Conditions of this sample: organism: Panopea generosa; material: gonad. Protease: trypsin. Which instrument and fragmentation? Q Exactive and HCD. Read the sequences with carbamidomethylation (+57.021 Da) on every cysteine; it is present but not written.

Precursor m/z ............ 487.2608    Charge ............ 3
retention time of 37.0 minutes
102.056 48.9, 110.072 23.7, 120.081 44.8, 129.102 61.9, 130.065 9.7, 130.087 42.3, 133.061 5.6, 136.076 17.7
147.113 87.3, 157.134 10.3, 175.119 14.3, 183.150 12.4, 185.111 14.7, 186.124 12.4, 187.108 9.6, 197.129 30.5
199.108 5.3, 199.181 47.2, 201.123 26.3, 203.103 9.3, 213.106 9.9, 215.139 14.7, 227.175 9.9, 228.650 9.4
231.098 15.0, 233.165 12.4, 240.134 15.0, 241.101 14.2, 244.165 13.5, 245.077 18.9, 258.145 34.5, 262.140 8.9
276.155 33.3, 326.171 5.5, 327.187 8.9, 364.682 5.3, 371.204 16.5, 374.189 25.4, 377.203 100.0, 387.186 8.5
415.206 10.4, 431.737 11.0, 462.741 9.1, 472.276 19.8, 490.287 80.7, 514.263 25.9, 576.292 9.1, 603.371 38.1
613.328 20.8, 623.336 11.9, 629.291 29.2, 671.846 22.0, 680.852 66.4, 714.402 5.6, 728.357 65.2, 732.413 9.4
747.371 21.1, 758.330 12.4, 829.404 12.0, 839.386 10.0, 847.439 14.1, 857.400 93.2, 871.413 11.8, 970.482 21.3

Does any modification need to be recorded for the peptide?
None.

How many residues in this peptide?
The peptide is 12 residues long.

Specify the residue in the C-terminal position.
K, that is, lysine.

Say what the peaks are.
y1	147.113
y2	276.155
y3	377.203
y4	490.287
y5	603.371
y6	732.413
y7	847.439
y10^2	623.336
y11^2	680.852
b3	371.204
b5	613.328
b6	728.357
b6^2	364.682
b7	857.400
b8	970.482
y1-18	129.102
y1-17	130.087
y2-18	258.145
y4-18	472.276
y6-18	714.402
y11-18^2	671.846
b7-18	839.386
a2	187.108
a7	829.404
internal LT-18	197.129
internal LL-28	199.181
internal TE-28	203.103
internal LT	215.139
internal LL	227.175
internal TE	231.098
internal ED	245.077
internal DRLE	514.263
immonium E	102.056

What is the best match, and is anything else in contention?
VDRLEDELLTEK - 0.99

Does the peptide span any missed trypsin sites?
Yes, 1; the enzyme did not cut after R3.

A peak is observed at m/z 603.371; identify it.
The ion at m/z 603.371 is y5, corresponding to the last 5 residues (LLTEK), charge 1+.

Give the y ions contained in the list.
y1, y2, y3, y4, y5, y6, y7, y10 and y11.